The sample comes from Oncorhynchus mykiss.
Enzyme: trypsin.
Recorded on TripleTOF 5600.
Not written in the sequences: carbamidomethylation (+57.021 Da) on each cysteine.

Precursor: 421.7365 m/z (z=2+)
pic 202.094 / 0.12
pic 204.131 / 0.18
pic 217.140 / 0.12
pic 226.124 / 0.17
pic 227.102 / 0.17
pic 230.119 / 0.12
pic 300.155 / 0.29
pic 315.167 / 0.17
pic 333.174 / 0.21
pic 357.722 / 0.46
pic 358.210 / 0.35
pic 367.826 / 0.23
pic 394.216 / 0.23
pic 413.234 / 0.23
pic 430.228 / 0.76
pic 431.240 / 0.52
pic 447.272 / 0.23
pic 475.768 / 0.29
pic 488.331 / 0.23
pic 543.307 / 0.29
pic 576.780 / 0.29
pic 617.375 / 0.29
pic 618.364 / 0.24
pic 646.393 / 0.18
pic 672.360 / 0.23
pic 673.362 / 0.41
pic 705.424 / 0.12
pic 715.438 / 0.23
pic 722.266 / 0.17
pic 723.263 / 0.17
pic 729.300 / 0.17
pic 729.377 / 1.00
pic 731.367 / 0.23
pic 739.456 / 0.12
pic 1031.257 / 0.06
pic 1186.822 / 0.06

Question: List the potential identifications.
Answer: LGEIPEGK
Estimated confidence: near certain, 99%
Lower-ranked matches: none found

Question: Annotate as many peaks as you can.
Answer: 729.377 = y7 | 430.228 = y4 | 300.155 = b3 | 543.307 = y5 | 413.234 = b4 | 672.360 = y6 | 333.174 = y3 | 204.131 = y2 | 315.167 = y3-H2O